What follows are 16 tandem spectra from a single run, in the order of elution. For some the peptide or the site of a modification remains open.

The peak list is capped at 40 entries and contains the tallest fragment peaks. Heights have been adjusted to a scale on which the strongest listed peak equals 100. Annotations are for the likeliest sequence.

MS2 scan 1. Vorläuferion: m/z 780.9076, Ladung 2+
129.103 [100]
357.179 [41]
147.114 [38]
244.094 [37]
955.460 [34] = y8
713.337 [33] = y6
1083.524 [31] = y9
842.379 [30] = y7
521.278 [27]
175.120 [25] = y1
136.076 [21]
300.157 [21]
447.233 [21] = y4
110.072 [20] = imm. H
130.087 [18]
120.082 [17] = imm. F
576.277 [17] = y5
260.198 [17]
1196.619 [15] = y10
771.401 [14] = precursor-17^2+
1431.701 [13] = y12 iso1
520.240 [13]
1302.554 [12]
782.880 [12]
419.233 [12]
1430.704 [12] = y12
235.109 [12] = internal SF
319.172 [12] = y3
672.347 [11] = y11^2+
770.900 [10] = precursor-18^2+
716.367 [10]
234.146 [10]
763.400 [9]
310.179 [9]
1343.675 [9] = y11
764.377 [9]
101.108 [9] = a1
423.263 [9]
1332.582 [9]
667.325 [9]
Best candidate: KSFLQLEHEQGSR isolated at M+2 (high, 99%)
Elemental formula: C67H107N21O22
Backbone bonds with an ion: 11 of 12
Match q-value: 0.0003
Neutral mass: 1559.801 Da (M+2 peak)

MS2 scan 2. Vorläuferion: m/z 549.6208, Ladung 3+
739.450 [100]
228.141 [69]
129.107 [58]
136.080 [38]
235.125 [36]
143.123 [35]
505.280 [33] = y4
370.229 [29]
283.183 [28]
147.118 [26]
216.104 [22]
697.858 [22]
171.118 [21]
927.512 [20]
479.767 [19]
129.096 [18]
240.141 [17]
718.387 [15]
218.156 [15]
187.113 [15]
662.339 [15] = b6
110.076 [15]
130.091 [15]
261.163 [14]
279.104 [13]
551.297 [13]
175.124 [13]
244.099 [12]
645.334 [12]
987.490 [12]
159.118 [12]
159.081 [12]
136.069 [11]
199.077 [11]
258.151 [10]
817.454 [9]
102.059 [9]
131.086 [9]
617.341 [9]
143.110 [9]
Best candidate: NEPHLATSYKPFNK isolated at M+1 (low, 40%)
Neutral mass: 1645.841 Da (M+1 peak)

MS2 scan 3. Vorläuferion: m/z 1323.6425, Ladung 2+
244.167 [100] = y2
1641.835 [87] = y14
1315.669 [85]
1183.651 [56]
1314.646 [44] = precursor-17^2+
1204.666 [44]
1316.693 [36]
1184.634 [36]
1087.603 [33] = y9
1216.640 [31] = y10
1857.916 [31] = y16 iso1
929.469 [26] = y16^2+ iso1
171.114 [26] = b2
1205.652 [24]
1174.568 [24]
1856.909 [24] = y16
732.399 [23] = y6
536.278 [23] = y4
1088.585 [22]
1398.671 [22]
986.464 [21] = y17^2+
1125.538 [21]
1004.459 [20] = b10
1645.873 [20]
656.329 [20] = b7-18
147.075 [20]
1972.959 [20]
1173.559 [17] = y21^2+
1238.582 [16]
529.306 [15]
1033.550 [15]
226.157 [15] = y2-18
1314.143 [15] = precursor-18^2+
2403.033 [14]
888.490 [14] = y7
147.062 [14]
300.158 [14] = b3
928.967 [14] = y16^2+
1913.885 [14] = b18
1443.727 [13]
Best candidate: VAESSSIDNTPNDVEAQRPVYEPK isolated at M+1 (fairly high, 90%)
Elemental formula: C112H177N31O43
Backbone bonds with an ion: 11 of 23
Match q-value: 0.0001
Neutral mass: 2645.270 Da (M+1 peak)

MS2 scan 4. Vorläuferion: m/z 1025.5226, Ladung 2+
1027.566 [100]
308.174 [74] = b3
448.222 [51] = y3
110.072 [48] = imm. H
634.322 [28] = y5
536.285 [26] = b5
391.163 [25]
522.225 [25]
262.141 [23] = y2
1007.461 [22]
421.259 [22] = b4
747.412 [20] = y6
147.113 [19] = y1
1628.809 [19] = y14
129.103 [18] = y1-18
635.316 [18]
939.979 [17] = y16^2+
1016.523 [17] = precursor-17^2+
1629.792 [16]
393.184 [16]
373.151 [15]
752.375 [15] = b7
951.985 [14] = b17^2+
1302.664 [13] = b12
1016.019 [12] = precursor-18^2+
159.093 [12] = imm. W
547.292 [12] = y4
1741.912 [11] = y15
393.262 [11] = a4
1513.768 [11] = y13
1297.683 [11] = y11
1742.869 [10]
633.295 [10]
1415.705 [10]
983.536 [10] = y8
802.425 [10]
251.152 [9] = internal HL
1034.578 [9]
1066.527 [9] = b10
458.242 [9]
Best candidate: LGHLDSEGKEHVLSVWDK isolated at M+1 (fairly high, 90%)
Elemental formula: C91H141N25O29
Backbone bonds with an ion: 12 of 17
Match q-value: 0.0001
Neutral mass: 2049.031 Da (M+1 peak)

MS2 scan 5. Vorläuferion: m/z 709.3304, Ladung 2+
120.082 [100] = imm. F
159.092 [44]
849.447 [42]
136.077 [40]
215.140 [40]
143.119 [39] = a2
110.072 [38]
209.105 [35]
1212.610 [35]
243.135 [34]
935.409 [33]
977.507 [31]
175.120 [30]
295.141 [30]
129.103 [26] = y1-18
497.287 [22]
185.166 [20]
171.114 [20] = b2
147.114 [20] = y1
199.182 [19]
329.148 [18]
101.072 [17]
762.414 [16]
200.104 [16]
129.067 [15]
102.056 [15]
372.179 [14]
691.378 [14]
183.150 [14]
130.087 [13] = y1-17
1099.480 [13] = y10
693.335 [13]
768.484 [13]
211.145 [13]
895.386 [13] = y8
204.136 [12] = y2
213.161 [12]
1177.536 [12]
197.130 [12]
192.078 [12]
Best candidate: AVFGFTDSDC(cam)IGK isolated at M+1 (fairly high, 85%)
Elemental formula: C62H93N15O21S
Backbone bonds with an ion: 5 of 12
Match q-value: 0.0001
Neutral mass: 1416.646 Da (M+1 peak)

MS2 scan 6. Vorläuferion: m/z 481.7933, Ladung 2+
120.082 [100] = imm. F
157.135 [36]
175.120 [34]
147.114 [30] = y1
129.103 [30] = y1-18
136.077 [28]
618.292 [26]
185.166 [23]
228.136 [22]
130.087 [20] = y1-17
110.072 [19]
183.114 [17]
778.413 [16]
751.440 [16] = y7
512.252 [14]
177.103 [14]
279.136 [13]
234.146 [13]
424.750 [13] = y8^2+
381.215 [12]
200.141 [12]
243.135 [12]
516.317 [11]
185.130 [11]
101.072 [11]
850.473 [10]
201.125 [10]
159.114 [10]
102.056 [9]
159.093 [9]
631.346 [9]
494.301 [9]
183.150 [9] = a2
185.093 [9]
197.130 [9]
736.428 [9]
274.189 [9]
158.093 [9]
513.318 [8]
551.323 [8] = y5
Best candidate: LPSIFSAVK isolated at M+1 (medium, 70%) / LSPLFKEK isolated at M+1 (very low, 30%)
Neutral mass: 961.572 Da (M+1 peak)

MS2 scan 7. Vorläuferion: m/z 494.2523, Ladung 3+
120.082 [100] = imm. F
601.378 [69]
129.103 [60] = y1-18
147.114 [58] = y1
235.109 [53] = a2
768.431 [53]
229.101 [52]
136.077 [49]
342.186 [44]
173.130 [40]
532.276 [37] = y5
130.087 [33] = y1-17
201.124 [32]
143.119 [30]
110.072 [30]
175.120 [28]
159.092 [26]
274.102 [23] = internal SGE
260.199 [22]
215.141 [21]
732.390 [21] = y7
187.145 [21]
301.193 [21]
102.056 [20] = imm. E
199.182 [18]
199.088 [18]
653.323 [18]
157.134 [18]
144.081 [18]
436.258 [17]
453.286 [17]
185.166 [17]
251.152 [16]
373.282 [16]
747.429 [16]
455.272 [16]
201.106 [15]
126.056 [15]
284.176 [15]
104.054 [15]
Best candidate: DFSGEVLSIGDNVK isolated at M+1 (low, 60%)
Neutral mass: 1479.735 Da (M+1 peak)

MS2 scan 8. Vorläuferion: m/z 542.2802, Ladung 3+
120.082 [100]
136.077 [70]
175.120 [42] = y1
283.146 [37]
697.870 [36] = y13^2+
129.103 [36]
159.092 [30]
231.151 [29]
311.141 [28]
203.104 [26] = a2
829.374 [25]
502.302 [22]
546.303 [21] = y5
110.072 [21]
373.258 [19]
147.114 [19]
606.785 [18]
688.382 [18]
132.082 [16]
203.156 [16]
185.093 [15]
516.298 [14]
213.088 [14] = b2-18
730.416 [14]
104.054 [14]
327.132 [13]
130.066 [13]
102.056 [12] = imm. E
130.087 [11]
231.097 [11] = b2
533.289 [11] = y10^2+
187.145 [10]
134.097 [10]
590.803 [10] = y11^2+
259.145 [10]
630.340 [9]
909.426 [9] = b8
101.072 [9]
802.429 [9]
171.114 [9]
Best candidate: TETIDVLDAVGSNIR + a sodium ion in place of a proton (+21.982 Da) (site open) (low, 40%)
Neutral mass: 1623.819 Da

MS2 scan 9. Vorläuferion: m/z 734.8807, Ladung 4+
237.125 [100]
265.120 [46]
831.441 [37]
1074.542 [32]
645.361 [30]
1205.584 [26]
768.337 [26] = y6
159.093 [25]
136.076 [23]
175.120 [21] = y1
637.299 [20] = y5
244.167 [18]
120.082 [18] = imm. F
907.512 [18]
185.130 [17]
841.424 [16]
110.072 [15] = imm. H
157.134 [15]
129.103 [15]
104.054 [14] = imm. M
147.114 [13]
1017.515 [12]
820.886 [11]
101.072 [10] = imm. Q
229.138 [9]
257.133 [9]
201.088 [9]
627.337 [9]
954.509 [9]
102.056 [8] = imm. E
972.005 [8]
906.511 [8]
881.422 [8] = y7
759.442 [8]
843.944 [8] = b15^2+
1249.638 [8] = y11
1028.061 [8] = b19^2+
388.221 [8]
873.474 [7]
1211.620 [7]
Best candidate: KLADHGQAILC(cam)TIHQPSALIMAEFDR isolated at M+1 (low, 60%)
Neutral mass: 2935.494 Da (M+1 peak)

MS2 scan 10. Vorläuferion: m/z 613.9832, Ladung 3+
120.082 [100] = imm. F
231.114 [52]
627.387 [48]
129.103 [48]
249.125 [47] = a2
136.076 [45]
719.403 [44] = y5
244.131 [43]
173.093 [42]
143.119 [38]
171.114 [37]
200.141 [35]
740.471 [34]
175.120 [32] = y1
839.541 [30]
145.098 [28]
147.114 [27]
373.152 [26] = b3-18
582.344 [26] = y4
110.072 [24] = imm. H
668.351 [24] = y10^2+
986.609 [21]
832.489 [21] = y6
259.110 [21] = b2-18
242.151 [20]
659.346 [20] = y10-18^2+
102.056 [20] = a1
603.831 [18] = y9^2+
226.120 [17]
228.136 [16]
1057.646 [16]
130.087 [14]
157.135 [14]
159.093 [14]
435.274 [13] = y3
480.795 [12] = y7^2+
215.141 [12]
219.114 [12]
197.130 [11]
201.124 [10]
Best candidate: EFNIEMDKLHFFLR isolated at M+1 (high, 99%)
Elemental formula: C86H127N21O22S
Backbone bonds with an ion: 8 of 13
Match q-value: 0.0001
Neutral mass: 1838.928 Da (M+1 peak)

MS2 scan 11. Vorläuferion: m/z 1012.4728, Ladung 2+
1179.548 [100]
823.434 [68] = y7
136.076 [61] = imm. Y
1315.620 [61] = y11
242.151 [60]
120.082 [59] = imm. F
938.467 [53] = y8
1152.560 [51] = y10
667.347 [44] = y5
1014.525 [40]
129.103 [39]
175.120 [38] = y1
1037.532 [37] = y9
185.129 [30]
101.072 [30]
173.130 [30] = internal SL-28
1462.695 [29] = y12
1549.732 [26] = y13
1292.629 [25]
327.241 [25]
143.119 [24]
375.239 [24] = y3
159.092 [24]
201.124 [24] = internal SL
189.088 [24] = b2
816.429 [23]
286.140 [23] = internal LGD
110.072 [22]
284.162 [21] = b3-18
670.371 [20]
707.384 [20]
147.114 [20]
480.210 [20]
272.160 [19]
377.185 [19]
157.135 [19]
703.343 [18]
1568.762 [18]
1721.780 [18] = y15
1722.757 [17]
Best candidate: TSLGDSFYDVDGVYESIR isolated at M+1 (high, 99%)
Elemental formula: C89H131N21O33
Backbone bonds with an ion: 12 of 17
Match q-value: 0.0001
Neutral mass: 2022.931 Da (M+1 peak)

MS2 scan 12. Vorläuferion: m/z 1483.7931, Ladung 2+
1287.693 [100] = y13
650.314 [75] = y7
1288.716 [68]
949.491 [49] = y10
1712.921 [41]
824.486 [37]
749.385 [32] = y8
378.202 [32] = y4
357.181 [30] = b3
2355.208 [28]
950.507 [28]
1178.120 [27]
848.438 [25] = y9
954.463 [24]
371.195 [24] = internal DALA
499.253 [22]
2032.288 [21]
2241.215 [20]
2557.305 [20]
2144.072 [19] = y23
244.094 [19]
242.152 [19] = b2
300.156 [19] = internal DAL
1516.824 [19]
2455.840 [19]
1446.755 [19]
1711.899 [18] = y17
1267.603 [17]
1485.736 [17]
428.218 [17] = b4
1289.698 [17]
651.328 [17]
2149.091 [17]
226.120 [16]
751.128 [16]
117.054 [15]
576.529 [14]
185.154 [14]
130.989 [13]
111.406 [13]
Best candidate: LQDALAPLGGGSSSPVDLPQITVVGSQSSGK isolated at M+1 (fairly high, 85%)
Elemental formula: C127H213N35O46
Backbone bonds with an ion: 11 of 30
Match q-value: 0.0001
Neutral mass: 2965.572 Da (M+1 peak)

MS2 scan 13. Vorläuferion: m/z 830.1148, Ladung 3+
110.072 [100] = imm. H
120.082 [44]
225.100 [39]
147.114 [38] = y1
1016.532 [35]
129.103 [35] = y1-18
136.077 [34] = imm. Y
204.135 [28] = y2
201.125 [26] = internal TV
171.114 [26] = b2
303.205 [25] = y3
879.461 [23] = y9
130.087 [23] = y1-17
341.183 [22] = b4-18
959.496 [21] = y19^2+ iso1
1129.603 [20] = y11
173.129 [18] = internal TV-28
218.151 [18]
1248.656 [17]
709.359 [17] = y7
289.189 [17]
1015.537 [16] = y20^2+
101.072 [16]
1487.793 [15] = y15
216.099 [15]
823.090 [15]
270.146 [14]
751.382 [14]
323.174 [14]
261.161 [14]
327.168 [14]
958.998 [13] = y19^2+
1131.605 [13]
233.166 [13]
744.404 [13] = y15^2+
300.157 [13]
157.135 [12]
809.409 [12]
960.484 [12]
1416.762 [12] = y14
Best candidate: LGSTVLTDNVASSIIHGIYAGDVGK isolated at M+1 (high, 99%)
Elemental formula: C109H179N29O37
Backbone bonds with an ion: 11 of 24
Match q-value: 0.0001
Neutral mass: 2487.323 Da (M+1 peak)

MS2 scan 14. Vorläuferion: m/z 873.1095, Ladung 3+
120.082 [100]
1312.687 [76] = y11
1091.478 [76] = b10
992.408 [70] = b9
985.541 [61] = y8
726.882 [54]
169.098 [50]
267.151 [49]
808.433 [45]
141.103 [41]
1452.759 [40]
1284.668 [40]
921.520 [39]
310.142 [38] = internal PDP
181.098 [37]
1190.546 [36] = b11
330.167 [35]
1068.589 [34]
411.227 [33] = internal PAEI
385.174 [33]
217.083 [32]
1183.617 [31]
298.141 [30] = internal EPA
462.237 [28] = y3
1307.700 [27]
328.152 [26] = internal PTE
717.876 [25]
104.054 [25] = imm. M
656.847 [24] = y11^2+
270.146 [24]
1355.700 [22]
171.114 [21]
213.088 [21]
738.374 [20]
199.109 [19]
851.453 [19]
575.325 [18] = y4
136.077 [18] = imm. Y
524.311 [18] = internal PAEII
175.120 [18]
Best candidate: VPDPDYSSMVVLPTEPAEIIWEK isolated at M+2 (fairly high, 90%)
Elemental formula: C120H183N25O38S
Backbone bonds with an ion: 7 of 22
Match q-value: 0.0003
Neutral mass: 2616.307 Da (M+2 peak)

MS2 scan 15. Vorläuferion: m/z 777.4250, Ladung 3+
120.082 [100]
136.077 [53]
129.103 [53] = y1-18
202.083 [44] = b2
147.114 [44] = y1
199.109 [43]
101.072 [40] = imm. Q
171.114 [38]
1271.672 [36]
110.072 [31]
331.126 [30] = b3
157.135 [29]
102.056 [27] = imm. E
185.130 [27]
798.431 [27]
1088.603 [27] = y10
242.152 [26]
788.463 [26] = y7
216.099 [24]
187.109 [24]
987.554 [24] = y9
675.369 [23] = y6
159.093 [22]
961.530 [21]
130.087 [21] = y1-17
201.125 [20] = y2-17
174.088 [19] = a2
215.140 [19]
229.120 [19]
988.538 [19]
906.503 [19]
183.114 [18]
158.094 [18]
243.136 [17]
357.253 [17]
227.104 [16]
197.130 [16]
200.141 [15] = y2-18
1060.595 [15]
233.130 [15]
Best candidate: NSELADKIEQLTAQLNTELAK isolated at M+1 (fairly high, 90%)
Elemental formula: C99H169N27O37
Backbone bonds with an ion: 7 of 20
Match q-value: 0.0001
Neutral mass: 2329.253 Da (M+1 peak)

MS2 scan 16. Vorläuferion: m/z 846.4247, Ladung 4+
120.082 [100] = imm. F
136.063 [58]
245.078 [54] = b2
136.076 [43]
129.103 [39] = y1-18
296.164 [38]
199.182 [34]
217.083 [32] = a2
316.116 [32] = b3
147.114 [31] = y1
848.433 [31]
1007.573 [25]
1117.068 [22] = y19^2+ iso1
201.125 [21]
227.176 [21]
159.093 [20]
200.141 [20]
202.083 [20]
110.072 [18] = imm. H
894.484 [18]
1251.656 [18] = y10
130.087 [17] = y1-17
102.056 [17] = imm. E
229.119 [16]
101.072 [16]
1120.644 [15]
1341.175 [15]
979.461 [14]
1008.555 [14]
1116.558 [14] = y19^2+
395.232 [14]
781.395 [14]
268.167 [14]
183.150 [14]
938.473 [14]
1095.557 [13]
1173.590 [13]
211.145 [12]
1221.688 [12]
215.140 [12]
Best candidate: DEAASNISTFLNSSIVEHDVPVEFFEDLKK isolated at M+2 (low, 40%) / DEAASNISTFLN(deam)SSIVEHDVPVEFFEDLKK isolated at M+1 (very low, 15%)
Neutral mass: 3381.670 Da (M+2 peak)

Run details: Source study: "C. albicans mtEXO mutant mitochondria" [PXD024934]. Species sampled: Candida albicans. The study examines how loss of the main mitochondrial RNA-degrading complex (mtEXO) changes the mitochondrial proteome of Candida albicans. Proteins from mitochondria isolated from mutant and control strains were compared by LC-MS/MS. Sample details: material: isolated mitochondria; extract: FASP trypsin digest. Enzyme used for proteolysis: trypsin. Setup: LTQ Orbitrap Elite, HCD.